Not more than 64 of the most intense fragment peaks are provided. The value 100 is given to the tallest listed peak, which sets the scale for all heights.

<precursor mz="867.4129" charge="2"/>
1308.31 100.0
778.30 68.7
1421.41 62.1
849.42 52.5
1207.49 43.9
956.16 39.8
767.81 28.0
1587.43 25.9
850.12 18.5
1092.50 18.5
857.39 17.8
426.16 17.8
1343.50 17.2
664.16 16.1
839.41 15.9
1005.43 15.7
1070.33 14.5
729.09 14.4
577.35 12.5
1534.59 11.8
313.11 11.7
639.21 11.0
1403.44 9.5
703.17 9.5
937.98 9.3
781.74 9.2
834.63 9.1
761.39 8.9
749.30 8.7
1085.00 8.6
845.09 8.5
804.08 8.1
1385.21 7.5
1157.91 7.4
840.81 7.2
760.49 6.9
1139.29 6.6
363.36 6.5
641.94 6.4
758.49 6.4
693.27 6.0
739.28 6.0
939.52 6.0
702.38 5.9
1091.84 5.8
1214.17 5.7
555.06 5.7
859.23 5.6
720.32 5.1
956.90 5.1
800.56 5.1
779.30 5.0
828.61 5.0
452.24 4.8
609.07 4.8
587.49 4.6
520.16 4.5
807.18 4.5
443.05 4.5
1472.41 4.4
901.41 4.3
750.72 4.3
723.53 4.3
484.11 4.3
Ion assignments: 520.16 y4, 577.35 y5, 664.16 y6, 778.30 y7, 1005.43 y9, 1092.50 y10, 1207.49 y11, 1308.31 y12, 1421.41 y13, 1534.59 y14, 767.81 y14^2, 313.11 b3, 426.16 b4, 729.09 b7, 857.39 b8, 956.16 b9, 1070.33 b10, 1343.50 b13, 1472.41 b14, 1587.43 b15, 859.23 y8-H2O, 1403.44 y13-H2O, 839.41 b8-H2O, 939.52 b9-NH3, 779.30 y7+i
Possible identities:
* AQIITDSQVNSGEEDK (0.99)
Mass error: -0.2 ppm | Share of listed intensity explained: 65% | Bonds covered: 14 of 15 | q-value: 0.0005 | Stretches of unproven order: A1-Q2

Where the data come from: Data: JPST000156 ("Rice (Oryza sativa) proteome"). In terms of species, the sample is from Oryza sativa. Experimental condition: material: undifferentiated cultured cells; extract: tryptic digest; fraction: SCX fraction 1. Digestion protease: trypsin. Mass spectrometer: LTQ Orbitrap. Fragment m/z values are accurate only to about 0.5.